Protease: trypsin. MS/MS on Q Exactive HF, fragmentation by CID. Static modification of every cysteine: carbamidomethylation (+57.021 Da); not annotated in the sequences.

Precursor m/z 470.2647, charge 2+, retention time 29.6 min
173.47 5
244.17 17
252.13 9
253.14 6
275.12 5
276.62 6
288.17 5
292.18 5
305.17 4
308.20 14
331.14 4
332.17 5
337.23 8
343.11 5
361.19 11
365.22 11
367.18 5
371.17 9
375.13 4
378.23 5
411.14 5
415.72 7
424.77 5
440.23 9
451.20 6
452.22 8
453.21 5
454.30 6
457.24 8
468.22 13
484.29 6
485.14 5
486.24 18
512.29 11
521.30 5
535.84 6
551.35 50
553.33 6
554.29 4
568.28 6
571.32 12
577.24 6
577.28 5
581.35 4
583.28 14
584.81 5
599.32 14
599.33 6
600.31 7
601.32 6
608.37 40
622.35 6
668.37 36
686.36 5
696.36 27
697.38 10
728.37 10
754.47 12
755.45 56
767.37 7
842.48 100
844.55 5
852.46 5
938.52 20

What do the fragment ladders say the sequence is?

Converting the precursor at m/z 470.2647 (2+) to neutral mass gives 938.515 Da.

y ladder as read from the C-terminus, with water plus a proton (19.018) as the base:
y2 244.17: +225.15 = perhaps K + P (order unknown)
y4 454.30: +210.13 = perhaps L/I + P (order unknown)
y5 551.35: +97.05 = P
y6 608.37: +57.02 = G
y7 755.45: +147.08 = F
y8 842.48: +87.03 = S
Gap between the last y ion and the whole peptide (MH+): 97.04 = P

b ions read from the N-terminal end; the starting point is a proton (1.007):
b? 486.24: +485.23 = a stretch of undetermined residues
b? 583.28: +97.04 = P
b? 696.36: +113.08 = L/I
Gap from the last b ion to MH+ - H2O: 225.15 = perhaps K + P (order unknown)

Sequence with mass gaps: PSFGPPL[gap 225.15]. Leu and Ile weigh the same, so both are written L.

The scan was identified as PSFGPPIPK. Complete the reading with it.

Gap 225.15 -> PK (225.148)
The peptide's calculated mass is 938.523 Da.

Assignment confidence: 0.99
Fragment ions:
* 244.17 = y2
* 252.13 = internal-GPP
* 308.20 = internal-PPI
* 371.17 = b4-18
* 378.23 = y7^2
* 454.30 = y4
* 468.22 = b5-18
* 486.24 = b5
* 551.35 = y5
* 583.28 = b6
* 608.37 = y6
* 668.37 = a7
* 696.36 = b7
* 755.45 = y7
* 842.48 = y8